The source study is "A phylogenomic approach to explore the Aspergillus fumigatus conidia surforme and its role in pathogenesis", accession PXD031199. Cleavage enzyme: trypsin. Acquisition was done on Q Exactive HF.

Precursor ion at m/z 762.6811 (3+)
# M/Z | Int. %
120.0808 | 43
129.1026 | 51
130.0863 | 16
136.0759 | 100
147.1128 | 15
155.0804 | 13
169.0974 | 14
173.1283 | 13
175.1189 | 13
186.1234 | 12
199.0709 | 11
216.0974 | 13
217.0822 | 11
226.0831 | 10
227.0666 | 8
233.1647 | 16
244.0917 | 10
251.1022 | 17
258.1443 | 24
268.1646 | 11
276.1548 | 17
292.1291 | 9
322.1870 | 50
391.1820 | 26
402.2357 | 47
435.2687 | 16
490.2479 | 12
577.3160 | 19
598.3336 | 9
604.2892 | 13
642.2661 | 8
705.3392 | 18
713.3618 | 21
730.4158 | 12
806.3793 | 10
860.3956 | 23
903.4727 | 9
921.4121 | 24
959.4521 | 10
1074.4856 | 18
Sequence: IAHLYDM(+15.99)VDYQDTTNVDEK [0.99]
Chemical formula: C98H148N24O37S
Calculated mass: 2285.0158 Da
Precursor error: +2.5 ppm
Matched intensity: 66%
Bond coverage: 15 of 18
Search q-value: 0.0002
Observed mass: 2285.021 Da
Peak annotations: y1-18 129.1026 | y1-17 130.0863 | immonium Y 136.0759 | y1 147.1128 | DT-18 internal 199.0709 | TN internal 216.0974 | DT internal 217.0822 | QD internal 244.0917 | y2-18 258.1443 | y2 276.1548 | YQ internal 292.1291 | b3 322.1870 | y3 391.1820 | b4 435.2687 | y4 490.2479 | b5 598.3336 | y5 604.2892 | y6 705.3392 | b6 713.3618 | y7 806.3793 | b7 860.3956 | y8 921.4121 | b8 959.4521 | b9 1074.4856